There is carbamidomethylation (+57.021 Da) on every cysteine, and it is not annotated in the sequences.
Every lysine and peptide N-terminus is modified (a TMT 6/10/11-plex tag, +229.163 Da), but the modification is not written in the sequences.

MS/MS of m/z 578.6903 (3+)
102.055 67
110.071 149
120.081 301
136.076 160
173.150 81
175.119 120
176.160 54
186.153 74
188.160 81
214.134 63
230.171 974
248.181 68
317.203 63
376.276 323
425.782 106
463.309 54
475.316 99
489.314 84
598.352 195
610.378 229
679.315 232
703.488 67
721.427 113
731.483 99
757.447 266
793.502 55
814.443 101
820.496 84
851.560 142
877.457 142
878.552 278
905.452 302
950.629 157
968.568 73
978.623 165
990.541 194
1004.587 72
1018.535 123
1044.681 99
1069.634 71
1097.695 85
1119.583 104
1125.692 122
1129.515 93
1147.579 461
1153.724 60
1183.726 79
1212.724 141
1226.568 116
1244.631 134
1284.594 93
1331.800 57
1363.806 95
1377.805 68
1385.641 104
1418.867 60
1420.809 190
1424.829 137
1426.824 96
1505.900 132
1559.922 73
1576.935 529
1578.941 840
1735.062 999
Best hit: SGKFVFSFK
Estimated probability: 98%
Calculated mass: 1733.0485 Da
Precursor mass error: +0.4 ppm
Matched intensity: 24%
Cleavages seen: 6 of 8
From protein: NEDD8-conjugating enzyme Ubc12 (UBE2M, P61081)
Position in protein: 73-81
Order taken from the database: G2-K3, S7-F8
Fragment matches: imm(F) at 120.08, cleaved tag at 230.17, b1 at 317.20, y1 at 376.28, b5++ at 489.31, y3 at 610.38, a3 at 703.49, b3 at 731.48, y4 at 757.45, b4 at 878.55

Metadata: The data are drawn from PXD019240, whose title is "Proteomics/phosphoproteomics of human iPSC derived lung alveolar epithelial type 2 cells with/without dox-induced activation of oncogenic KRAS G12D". Sample: Homo sapiens. Sample details: strain: iPSC line with NKX2-1 GFP and SFTPC tdTomato reporters; material: iPSC-derived alveolar epithelial type 2 cells; genotype: doxycycline-inducible KRAS G12D in AAVS1; extract: whole proteome; tmt mix: doxycycline vs vehicle. Peptides were generated by digestion with trypsin. Data were collected on Q Exactive HF-X. Note that fragments of known charge are reported as if singly charged.